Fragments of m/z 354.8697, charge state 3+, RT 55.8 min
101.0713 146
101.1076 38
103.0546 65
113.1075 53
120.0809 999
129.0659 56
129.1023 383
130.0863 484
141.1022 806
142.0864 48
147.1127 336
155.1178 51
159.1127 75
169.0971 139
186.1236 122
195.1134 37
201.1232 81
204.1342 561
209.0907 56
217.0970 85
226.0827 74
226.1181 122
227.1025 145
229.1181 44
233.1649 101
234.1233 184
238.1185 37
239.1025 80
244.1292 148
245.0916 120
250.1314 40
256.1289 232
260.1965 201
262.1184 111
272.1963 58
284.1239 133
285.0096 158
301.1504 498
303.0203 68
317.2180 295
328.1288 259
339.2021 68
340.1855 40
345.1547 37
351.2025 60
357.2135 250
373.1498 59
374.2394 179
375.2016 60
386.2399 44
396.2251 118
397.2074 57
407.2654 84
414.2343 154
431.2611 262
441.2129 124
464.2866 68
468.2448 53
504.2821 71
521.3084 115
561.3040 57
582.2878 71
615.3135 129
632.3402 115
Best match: [Carbamidomethyl]-KDLQNFLK
Confidence: likely, 75%
Also possible: K[Carbamidomethyl]DLQNFLK (long shot, 15%)
Protein: Protein S100-A9 (S100A9, P06702)
Organism: Homo sapiens
Neutral mass: 1061.587 Da
Explained peaks, assuming the first: 101.0713 [imm Q]; 101.1076 [imm K]; 120.0809 [imm F]; 129.1023 [y1-H2O]; 130.0863 [y1-NH3]; 147.1127 [y1]; 186.1236 [b1]; 201.1232 [int DL-CO]; 204.1342 [y3 2+]; 229.1181 [int DL]; 234.1233 [int NF-CO]; 260.1965 [y2]; 262.1184 [int NF]; 284.1239 [b2-NH3]; 301.1504 [b2]; 375.2016 [int NFL]; 386.2399 [a3]; 396.2251 [b3-H2O]; 397.2074 [b3-NH3]; 407.2654 [y3]; 414.2343 [b3]; 504.2821 [y4-NH3]; 521.3084 [y4]; 632.3402 [y5-NH3]

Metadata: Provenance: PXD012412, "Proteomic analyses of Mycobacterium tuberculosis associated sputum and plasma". Species in the dataset: Mycobacterium tuberculosis and Homo sapiens. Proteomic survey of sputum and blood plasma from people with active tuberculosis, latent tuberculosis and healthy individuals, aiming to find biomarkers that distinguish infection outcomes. Sample conditions: extract: FASP tryptic digest. Digestion of the proteins employed trypsin. Setup: Q Exactive, HCD.